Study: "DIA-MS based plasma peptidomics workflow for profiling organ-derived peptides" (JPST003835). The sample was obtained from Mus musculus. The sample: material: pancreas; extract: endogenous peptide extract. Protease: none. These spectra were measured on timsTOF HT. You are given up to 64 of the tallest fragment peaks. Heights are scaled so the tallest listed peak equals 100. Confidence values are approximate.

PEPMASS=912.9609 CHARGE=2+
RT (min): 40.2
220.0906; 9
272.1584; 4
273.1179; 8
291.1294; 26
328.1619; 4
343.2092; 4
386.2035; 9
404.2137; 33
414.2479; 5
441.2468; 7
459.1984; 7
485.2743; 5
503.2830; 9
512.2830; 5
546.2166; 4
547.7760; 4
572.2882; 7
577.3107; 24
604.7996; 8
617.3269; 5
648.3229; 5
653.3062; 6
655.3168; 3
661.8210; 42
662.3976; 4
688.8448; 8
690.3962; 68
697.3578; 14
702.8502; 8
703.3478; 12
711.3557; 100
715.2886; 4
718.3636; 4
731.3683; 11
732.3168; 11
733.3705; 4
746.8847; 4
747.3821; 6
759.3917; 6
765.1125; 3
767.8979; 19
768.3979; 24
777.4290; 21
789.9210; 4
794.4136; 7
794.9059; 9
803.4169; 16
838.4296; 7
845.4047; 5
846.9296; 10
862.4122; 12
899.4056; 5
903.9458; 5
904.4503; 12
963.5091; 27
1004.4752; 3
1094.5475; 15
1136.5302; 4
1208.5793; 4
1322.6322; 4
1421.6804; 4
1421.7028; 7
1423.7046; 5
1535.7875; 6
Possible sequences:
1. RVSAYISWMNNVIASN | very high
Molecular formula: C80H125N23O24S; Calculated monoisotopic mass: 1823.8989 Da; Share of listed intensity explained: 80%; Bonds covered: 13 of 15; Protein: Chymotrypsin-like elastase family member 1 (Cela1, Q91X79); Protein positions: 251-266; Species: Mus musculus
Identified fragments: 220.0906 y2 | 273.1179 y3-18 | 291.1294 y3 | 328.1619 internal NNV | 343.2092 b3 | 386.2035 y4-18 | 404.2137 y4 | 414.2479 b4 | 441.2468 internal NNVI | 485.2743 y5-18 | 503.2830 y5 | 546.2166 internal WMNN | 547.7760 b9^2 | 577.3107 b5 | 604.7996 b10^2 | 617.3269 y6 | 653.3062 b11-17^2 | 661.8210 b11^2 | 662.3976 a6 | 690.3962 b6 | 711.3557 b12^2 | 731.3683 y7 | 759.3917 b13-17^2 | 767.8979 b13^2 | 768.3979 b13^2+i | 777.4290 b7 | 794.4136 b14-18^2 | 794.9059 b14-17^2 | 803.4169 b14^2 | 846.9296 b15^2 | 862.4122 y8 | 903.9458 precursor-18^2 | 904.4503 precursor-17^2 | 963.5091 b8 | 1094.5475 b9 | 1208.5793 b10 | 1322.6322 b11 | 1421.7028 b12